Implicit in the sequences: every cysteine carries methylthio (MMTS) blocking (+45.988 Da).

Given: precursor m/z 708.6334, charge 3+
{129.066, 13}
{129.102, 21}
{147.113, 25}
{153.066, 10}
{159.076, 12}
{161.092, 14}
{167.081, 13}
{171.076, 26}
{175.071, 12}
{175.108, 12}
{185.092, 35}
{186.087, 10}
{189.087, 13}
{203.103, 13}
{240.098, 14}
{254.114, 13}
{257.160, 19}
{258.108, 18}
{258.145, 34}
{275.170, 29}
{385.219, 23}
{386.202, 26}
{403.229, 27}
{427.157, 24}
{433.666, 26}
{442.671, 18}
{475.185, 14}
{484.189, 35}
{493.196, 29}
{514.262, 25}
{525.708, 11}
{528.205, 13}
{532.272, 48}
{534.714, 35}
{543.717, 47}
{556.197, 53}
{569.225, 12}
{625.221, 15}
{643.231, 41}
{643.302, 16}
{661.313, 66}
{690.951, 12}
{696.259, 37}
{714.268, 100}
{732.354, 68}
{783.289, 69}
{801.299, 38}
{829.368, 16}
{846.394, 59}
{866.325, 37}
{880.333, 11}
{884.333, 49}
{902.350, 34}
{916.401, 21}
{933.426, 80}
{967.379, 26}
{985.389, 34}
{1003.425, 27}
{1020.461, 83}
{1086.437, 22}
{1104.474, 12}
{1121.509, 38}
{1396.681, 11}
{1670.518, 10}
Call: SSDHESASTTTSSNAEEQQK
Assignment confidence: very high, 99%
Molecular formula: C81H130N26O41 | Calculated mass: 2122.8887 Da | Cleavage: one end was not made by the enzyme
Annotated peaks:
{129.066, 13} ?
{129.102, 21} y1-H2O
{147.113, 25} y1
{153.066, 10} ?
{159.076, 12} internal-SA
{161.092, 14} internal-ST-CO
{167.081, 13} ?
{171.076, 26} internal-ST-H2O
{175.071, 12} b2
{175.108, 12} internal-TT-CO
{185.092, 35} internal-TT-H2O
{186.087, 10} internal-NA
{189.087, 13} internal-ST
{203.103, 13} internal-TT
{240.098, 14} internal-EQ-H2O
{254.114, 13} ?
{257.160, 19} y2-H2O
{258.108, 18} internal-EQ
{258.145, 34} y2-NH3
{275.170, 29} y2
{385.219, 23} y3-H2O
{386.202, 26} y3-NH3
{403.229, 27} y3
{427.157, 24} b4
{433.666, 26} ?
{442.671, 18} b9-H2O++
{475.185, 14} ?
{484.189, 35} ?
{493.196, 29} b10-H2O++
{514.262, 25} y4-H2O
{525.708, 11} ?
{528.205, 13} a5
{532.272, 48} y4
{534.714, 35} ?
{543.717, 47} b11-H2O++
{556.197, 53} b5
{569.225, 12} ?
{625.221, 15} b6-H2O
{643.231, 41} b6
{643.302, 16} y5-H2O
{661.313, 66} y5
{690.951, 12} ?
{696.259, 37} b7-H2O
{714.268, 100} b7
{732.354, 68} y6
{783.289, 69} b8-H2O
{801.299, 38} b8
{829.368, 16} y7-NH3
{846.394, 59} y7
{866.325, 37} ?
{880.333, 11} ?
{884.333, 49} b9-H2O
{902.350, 34} b9
{916.401, 21} y8-NH3
{933.426, 80} y8
{967.379, 26} ?
{985.389, 34} b10-H2O
{1003.425, 27} y9-NH3
{1020.461, 83} y9
{1086.437, 22} b11-H2O
{1104.474, 12} y10-NH3
{1121.509, 38} y10
{1396.681, 11} ?
{1670.518, 10} ?

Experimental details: The sample originates from Marchantia polymorpha. Enzymatic digestion was performed using trypsin. Acquired on Orbitrap Exploris 480 with HCD.